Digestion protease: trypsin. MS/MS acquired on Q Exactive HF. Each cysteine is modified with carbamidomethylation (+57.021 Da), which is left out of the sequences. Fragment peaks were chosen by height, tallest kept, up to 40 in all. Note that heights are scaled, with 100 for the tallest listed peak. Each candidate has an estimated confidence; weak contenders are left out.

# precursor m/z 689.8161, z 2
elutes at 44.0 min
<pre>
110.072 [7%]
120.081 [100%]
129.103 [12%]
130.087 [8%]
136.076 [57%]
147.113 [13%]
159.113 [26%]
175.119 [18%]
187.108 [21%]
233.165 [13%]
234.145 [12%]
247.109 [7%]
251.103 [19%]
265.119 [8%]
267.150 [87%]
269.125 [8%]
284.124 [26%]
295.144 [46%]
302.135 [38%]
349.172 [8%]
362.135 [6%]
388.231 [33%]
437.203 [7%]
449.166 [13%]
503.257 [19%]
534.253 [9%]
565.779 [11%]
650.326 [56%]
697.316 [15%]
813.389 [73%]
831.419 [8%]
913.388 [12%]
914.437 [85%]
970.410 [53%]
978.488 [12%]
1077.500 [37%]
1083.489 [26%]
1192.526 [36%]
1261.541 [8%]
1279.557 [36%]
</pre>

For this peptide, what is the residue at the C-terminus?
R, that is, arginine.

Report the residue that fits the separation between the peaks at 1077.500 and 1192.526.
The residue matching the gap of 115.026 is aspartate (D), residue mass 115.027.

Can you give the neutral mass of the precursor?
First m/z − 1.00728, then × 2: 1377.618 Da.

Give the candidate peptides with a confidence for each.
1. VSDYTYFDNVR: 99%

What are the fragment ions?
imm. F at 120.08; y7 at 914.44; y6 at 813.39; imm. Y at 136.08; y5 at 650.33; b3 at 302.14; y8 at 1077.50; y9 at 1192.53; y10 at 1279.56; y3 at 388.23; b3-H2O at 284.12; a2 at 159.11; b2 at 187.11; y4 at 503.26; y1 at 175.12; int. YT at 265.12; y10-H2O at 1261.54; int. YT-H2O at 247.11

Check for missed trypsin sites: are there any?
Zero missed sites.